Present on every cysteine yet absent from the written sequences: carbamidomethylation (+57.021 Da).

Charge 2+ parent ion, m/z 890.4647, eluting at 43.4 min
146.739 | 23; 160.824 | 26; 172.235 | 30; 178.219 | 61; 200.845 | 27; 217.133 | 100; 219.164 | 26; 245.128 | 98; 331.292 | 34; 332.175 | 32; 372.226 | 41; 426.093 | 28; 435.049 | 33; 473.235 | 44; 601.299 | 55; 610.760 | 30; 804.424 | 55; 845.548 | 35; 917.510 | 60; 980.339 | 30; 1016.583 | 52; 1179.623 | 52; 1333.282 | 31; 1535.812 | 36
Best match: [Delta:H(2)C(2)]-AFLDQYVIGQDQTKK (very low)
Labelled peaks: 217.133 a2, 245.128 b2, 473.235 b4, 601.299 b5, 804.424 y7, 917.510 y8, 1016.583 y9, 1179.623 y10, 1535.812 y13

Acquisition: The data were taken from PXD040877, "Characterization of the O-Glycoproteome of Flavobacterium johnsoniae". Species of origin: Flavobacterium johnsoniae UW101. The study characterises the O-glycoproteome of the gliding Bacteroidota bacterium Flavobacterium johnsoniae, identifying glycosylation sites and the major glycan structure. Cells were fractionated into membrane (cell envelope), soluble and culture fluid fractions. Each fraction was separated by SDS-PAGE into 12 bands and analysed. The sample was digested using trypsin. Acquisition instrument: Orbitrap Fusion Lumos.